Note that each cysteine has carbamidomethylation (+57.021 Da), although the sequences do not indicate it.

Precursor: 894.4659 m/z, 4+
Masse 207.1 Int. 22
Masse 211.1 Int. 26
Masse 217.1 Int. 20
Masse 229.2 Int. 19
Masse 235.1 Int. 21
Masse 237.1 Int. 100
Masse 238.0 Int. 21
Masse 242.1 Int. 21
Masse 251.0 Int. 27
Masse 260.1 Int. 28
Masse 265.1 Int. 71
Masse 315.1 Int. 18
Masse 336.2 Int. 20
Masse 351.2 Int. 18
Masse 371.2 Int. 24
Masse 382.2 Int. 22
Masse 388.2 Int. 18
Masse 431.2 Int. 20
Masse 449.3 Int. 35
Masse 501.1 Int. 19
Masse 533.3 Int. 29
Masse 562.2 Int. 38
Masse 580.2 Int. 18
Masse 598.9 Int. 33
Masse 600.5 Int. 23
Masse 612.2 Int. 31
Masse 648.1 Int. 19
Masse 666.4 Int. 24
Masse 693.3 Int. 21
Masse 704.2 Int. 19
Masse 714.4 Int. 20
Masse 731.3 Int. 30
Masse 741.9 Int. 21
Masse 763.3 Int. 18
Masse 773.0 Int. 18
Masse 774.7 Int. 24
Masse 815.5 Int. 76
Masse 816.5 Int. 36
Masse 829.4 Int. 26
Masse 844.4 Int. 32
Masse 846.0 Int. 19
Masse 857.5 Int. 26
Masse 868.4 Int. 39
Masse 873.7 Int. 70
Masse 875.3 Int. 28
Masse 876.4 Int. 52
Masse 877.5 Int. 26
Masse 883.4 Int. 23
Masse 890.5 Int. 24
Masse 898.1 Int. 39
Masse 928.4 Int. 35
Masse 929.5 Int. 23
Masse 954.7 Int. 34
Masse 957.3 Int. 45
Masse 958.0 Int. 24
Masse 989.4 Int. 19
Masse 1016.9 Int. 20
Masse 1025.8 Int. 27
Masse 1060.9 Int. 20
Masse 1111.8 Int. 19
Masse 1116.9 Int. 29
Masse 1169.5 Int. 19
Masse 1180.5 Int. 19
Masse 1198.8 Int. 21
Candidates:
- TYMPTHLIPGINDDVLHDSIYNHITNVLQLK - almost certain
Molecular formula: C161H252N42O48S | Theoretical neutral mass: 3573.8290 Da | Explained intensity: 45% | Protein: HTH-type transcriptional regulator GmuR (gmuR, O05509) | Species: Bacillus subtilis | Measured neutral mass: 3573.834 Da
Ion assignments:
237.1: a2
260.1: y2
265.1: b2
371.2: y3-NH3
388.2: y3
533.3: y9++
598.9: y15+++
600.5: y5
714.4: y6
731.3: b6
815.5: y7
816.5: y7 iso1
829.4: y14++
844.4: b7
873.7: y23+++
898.1: y15++
928.4: y8
954.7: y16++
1016.9: b18++
1025.8: b27+++
1116.9: b20++
1198.8: b21++

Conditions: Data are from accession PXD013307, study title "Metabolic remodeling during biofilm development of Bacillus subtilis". Sample species: Bacillus subtilis subsp. subtilis NCIB 3610 = ATCC 6051 = DSM 10. Recorded for this sample: strain: NCIB 3610; material: pellicle biofilm cells; time: 32 h. Proteolytic enzyme: trypsin. Fragmented by HCD. Fragment m/z values are accurate only to about 0.5.